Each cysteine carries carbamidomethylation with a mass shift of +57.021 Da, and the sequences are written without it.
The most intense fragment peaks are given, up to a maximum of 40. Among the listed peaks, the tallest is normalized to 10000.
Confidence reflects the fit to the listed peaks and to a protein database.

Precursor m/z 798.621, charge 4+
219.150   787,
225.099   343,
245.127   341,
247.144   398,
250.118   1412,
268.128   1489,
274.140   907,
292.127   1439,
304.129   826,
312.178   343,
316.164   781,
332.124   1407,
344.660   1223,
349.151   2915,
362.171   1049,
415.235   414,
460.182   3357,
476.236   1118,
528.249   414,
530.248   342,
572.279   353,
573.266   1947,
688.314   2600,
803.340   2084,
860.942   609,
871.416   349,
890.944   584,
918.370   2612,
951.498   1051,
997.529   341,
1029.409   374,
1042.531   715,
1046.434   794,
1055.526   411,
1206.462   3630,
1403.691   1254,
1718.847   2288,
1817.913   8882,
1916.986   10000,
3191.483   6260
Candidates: {"QGYQLIEGNQVLHSFTAVCQDDGTW(+31.99)HR": "40%"}
What each peak is: [(312.18, "y2"), (332.12, "b3-NH3"), (344.66, "y5^2+"), (349.15, "b3"), (460.18, "b4-NH3"), (530.25, "y3"), (572.28, "b5-H2O"), (573.27, "b5-NH3"), (688.31, "y5"), (803.34, "y6"), (918.37, "y7"), (1029.41, "y8-NH3"), (1046.43, "y8"), (1206.46, "y9")]

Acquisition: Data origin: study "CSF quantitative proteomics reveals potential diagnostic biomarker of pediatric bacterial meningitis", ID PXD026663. The sample was obtained from Homo sapiens. Sample conditions: material: cerebrospinal fluid. Proteolysis was carried out with trypsin. Spectra were acquired on Q Exactive. The peak lists were processed by MaxQuant, which moves fragments of known charge to their 1+ m/z.